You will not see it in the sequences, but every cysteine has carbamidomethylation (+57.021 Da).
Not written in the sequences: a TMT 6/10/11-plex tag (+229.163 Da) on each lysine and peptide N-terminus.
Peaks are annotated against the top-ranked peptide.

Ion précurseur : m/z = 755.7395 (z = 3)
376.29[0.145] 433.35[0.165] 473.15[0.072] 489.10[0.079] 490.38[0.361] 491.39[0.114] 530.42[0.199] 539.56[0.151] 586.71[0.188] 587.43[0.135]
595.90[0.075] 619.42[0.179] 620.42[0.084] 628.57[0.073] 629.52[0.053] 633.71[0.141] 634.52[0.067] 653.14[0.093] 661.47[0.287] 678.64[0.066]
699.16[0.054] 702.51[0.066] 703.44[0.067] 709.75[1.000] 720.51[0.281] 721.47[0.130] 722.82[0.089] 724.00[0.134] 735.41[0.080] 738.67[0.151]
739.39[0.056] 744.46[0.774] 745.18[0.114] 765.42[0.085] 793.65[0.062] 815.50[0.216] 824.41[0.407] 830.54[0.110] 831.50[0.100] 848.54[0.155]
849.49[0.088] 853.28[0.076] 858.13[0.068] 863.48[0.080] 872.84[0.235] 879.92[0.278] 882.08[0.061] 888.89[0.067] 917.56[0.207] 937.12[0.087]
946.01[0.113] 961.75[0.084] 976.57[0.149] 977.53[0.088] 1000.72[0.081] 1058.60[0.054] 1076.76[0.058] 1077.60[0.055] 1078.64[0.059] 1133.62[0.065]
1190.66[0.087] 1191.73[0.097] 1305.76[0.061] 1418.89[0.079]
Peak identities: 376.29: y1 +K; 490.38: y2 +N; 619.42: y3 +E; 720.51: y4 +T; 848.54: y5 +Q; 961.75: y6 +L; 735.41: b4; 863.48: b5 +Q; 976.57: b6 +L; 1077.60: b7 +T; 539.56: b7 2+; 1190.66: b8 +L; 595.90: b8 2+; 653.14: b9 2+ +N; 709.75: b10 2+ +L; 824.41: b12 2+ +QT; 703.44: y4-NH3; 830.54: y5-H2O; 1058.60: y7-NH3; 530.42: b7-H2O 2+; 491.39: y2 13C; 620.42: y3 13C; 721.47: y4 13C; 849.49: y5 13C; 977.53: b6 13C
Proposed peptides:
#1 MENMQLTLNLQTENK - 0.99
Precursor mass error: +2.5 ppm
Cleavages seen: 11 of 14
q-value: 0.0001
Source protein: NEDD4-like E3 ubiquitin-protein ligase WWP2 (WWP2, O00308)
Location: 114-128
Precursor neutral mass: 2264.197 Da

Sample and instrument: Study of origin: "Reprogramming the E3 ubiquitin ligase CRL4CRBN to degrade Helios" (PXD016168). Sample source (organism): Homo sapiens. Conditions of this sample: run type: fraction series; strain: Jurkat; material: cells; health: T-cell acute lymphoblastic leukemia cell line; time: 4 hours; tmt channels: vehicle (DMSO) x3, ALV1 1 µM, ALV2 1 µM; fraction: 19. The protease here was trypsin. Spectra from Orbitrap Fusion Lumos, fragmentation method CID. Expect fragment mass errors of up to 0.5 m/z.